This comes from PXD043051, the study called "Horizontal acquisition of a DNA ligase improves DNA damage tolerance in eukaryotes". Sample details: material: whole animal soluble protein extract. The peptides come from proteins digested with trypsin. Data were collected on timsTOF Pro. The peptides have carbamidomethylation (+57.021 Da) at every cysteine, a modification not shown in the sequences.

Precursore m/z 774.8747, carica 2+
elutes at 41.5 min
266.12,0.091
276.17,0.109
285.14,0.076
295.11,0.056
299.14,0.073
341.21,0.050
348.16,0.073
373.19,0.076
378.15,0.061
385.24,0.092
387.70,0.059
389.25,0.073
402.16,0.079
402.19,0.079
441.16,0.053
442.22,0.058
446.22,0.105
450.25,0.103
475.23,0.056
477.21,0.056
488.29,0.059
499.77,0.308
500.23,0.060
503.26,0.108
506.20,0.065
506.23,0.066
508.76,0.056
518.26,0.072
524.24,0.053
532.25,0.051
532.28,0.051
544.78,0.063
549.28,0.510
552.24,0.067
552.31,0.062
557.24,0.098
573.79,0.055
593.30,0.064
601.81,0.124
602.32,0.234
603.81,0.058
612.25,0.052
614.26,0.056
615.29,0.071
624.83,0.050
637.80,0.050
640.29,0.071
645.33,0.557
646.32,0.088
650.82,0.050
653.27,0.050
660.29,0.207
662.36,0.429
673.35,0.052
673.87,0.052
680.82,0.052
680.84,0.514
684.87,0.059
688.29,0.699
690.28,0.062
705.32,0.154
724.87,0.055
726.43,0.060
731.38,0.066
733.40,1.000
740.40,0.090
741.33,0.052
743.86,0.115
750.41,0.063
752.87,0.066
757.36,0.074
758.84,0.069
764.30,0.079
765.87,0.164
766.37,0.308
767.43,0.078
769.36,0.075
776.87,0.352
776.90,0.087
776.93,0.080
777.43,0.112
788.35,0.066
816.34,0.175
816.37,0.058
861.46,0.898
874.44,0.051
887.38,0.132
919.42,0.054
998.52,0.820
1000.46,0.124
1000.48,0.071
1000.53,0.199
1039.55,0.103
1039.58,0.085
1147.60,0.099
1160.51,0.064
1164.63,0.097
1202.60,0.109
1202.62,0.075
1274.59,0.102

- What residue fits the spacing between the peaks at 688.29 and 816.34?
  Spacing 128.05 -> glutamine (Q), residue mass 128.06.

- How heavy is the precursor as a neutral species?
  Computed: 1547.735 Da. Method: (m/z − 1.00728) × 2.

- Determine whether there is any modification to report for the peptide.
  Nope.

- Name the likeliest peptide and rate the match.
  GMASGFHQALCLTR
Probability: 0.99

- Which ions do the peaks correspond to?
  276.17  y2
389.25  y3
549.28  y4
662.36  y5
733.40  y6
861.46  y7
998.52  y8
499.77  y8++
1202.62  y10
601.81  y10++
645.33  y11++
680.84  y12++
688.29  b7
816.34  b8
887.38  b9
1000.46  b10
1160.51  b11
532.25  y4-NH3
593.30  y10-NH3++
660.29  a7
788.35  a8
765.87  precursor-H2O++
766.37  precursor-NH3++
266.12  HQ internal
285.14  FH internal
450.25  HQAL internal